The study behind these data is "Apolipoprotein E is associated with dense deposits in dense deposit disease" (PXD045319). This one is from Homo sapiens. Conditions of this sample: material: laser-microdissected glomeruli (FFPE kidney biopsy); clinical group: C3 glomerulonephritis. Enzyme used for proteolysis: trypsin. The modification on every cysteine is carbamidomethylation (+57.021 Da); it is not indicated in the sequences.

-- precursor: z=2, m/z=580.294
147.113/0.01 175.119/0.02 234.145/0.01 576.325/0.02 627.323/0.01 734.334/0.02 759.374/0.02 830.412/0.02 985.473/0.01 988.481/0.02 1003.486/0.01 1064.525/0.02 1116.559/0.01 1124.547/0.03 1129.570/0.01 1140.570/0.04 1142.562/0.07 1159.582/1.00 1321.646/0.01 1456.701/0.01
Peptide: GPGTASRPSSSR (uncertain, 60%)
Fragment annotation:
147.113/0.01[?] 175.119/0.02[y1] 234.145/0.01[?] 576.325/0.02[?] 627.323/0.01[b7] 734.334/0.02[?] 759.374/0.02[y7-NH3] 830.412/0.02[y8-NH3] 985.473/0.01[b11] 988.481/0.02[y10-NH3] 1003.486/0.01[?] 1064.525/0.02[?] 1116.559/0.01[?] 1124.547/0.03[?] 1129.570/0.01[?] 1140.570/0.04[?] 1142.562/0.07[?] 1159.582/1.00[precursor] 1321.646/0.01[?] 1456.701/0.01[?]